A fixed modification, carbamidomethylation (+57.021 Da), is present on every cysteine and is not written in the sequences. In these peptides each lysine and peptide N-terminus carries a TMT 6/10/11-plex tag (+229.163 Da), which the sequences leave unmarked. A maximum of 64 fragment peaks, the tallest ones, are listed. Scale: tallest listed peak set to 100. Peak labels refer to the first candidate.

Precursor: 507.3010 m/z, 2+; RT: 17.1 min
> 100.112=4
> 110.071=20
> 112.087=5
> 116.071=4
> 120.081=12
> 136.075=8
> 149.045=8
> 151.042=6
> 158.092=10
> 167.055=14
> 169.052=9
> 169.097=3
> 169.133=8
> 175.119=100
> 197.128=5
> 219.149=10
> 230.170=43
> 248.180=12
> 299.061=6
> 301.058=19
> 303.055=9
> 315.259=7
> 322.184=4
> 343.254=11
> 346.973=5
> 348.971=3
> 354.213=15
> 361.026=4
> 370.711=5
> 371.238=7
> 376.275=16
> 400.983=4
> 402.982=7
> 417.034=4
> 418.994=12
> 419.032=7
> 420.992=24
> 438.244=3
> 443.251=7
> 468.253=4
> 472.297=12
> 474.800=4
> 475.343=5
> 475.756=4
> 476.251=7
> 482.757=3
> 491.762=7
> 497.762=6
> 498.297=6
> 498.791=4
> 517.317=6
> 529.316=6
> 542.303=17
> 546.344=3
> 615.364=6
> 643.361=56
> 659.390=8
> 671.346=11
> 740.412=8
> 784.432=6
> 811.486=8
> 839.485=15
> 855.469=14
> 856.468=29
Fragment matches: 175.12 y1 | 371.24 y3 | 542.30 y5 | 671.35 y6 | 343.25 b1 | 472.30 b2 | 529.32 b3 | 643.36 b4 | 740.41 b5 | 839.49 b6 | 158.09 y1-NH3 | 354.21 y3-NH3 | 468.25 y4-NH3 | 315.26 a1 | 615.36 a4 | 811.49 a6 | 498.30 parent-H2O++ | 498.79 parent-NH3++ | 169.13 int PV-CO | 197.13 int PV | 112.09 immonium R-NH3 | 230.17 cleaved tag
Proposed peptides:
1) IEGNPVR: 98%
Bond coverage: 6 of 6 | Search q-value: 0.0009 | Protein: Nickel-dependent lactate racemase (larA, A0ABX6NJG7) | Taxon: Oceanidesulfovibrio marinus

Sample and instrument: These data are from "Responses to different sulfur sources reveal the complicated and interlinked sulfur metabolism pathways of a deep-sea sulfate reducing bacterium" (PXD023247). The sample under study is from Oceanidesulfovibrio marinus. Conditions of this sample: run type: fraction series; strain: CS1; material: cells. The peptides come from proteins digested with trypsin. Setup: Q Exactive Plus, HCD.